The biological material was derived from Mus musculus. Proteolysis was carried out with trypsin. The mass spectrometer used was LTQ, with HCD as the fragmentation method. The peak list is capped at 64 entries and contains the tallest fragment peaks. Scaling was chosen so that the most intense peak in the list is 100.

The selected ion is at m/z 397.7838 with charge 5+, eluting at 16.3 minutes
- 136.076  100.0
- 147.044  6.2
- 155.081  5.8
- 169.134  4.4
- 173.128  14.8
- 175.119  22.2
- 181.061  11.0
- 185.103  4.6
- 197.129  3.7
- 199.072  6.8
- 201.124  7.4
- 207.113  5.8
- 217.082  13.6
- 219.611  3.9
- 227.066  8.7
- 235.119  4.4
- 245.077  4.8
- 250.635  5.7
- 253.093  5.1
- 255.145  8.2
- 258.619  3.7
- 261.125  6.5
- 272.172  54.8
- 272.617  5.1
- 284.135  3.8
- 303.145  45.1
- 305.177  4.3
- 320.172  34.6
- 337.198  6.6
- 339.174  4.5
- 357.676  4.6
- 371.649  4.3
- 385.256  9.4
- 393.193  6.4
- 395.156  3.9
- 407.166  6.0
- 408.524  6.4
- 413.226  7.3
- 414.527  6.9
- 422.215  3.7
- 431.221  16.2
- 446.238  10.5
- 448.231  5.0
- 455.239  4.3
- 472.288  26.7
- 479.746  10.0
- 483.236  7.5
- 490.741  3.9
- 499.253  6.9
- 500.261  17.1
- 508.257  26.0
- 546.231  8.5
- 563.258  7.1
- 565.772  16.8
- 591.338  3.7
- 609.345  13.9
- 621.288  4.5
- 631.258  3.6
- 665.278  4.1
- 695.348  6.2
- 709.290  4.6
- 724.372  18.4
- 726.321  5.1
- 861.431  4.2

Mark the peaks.
175.119  y1 +R
272.172  y2 +P
385.256  y3 +L
472.288  y4 +S
609.345  y5 +H
305.177  y5^2+
724.372  y6 +D
861.431  y7 +H
431.221  y7^2+
479.746  y8^2+ +P
508.257  y9^2+ +G
339.174  y9^3+
565.772  y10^2+ +D
320.172  b2 +YR
483.236  b3 +Y
726.321  b5 +QD
255.145  y2-NH3
591.338  y5-H2O
422.215  y7-H2O^2+
499.253  y9-H2O^2+
621.288  y11-H2O^2+
303.145  b2-NH3
709.290  b5-NH3
455.239  a3
155.081  internal GP
173.128  internal SL-CO
201.124  internal SL
217.082  internal DE-CO
227.066  internal DE-H2O
235.119  internal PH
245.077  internal DE
253.093  internal HD
407.166  internal DGPH
448.231  internal RYQ
563.258  internal RYQD
136.076  immonium Y

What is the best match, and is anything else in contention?
YRYQDEDGPHDHSLPR - very strong, 99%

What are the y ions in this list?
y1, y2, y3, y4, y5, y6, y7, y8, y9 and y10.

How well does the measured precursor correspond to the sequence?
Theory gives m/z 397.7837; the error is then +0.1 ppm.